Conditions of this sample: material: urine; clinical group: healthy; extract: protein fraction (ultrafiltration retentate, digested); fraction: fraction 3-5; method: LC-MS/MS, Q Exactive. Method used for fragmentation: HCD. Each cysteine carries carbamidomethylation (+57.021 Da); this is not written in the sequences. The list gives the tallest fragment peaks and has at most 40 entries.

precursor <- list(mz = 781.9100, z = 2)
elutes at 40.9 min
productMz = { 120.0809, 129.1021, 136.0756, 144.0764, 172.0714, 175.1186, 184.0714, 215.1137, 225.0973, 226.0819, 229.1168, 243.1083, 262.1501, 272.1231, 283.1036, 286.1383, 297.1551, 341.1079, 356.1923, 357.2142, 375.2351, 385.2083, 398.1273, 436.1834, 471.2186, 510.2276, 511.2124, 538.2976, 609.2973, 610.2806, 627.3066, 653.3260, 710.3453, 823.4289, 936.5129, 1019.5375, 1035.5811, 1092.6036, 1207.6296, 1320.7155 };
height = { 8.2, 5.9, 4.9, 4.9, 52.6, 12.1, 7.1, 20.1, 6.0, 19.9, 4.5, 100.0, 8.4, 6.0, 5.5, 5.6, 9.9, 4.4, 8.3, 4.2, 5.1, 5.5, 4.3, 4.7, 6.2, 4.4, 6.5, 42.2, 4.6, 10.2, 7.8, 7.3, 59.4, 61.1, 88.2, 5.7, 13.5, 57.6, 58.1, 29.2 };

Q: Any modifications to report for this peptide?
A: No, none.

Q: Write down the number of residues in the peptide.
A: A total of 15 residues.

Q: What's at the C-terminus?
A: It is arginine (R).

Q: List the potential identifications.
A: NGALDGVILGDYLSR (prob. 0.99)

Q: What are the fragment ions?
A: 136.0756: immonium Y, 144.0764: a2, 172.0714: b2, 175.1186: y1, 215.1137: a3, 225.0973: b3-H2O, 226.0819: b3-NH3, 229.1168: int(LD), 243.1083: b3, 262.1501: y2, 272.1231: int(DGV), 286.1383: int(LDG), 356.1923: b4, 375.2351: y3, 385.2083: int(LDGV), 471.2186: b5, 510.2276: b6-H2O, 511.2124: b6-NH3, 538.2976: y4, 609.2973: b7-H2O, 610.2806: b7-NH3, 627.3066: b7, 653.3260: y5, 710.3453: y6, 823.4289: y7, 936.5129: y8, 1035.5811: y9, 1092.6036: y10, 1207.6296: y11, 1320.7155: y12

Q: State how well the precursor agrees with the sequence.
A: With a calculated m/z of 781.9123, the error comes to -2.9 ppm.

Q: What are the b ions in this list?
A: b2, b3, b4, b5 and b7.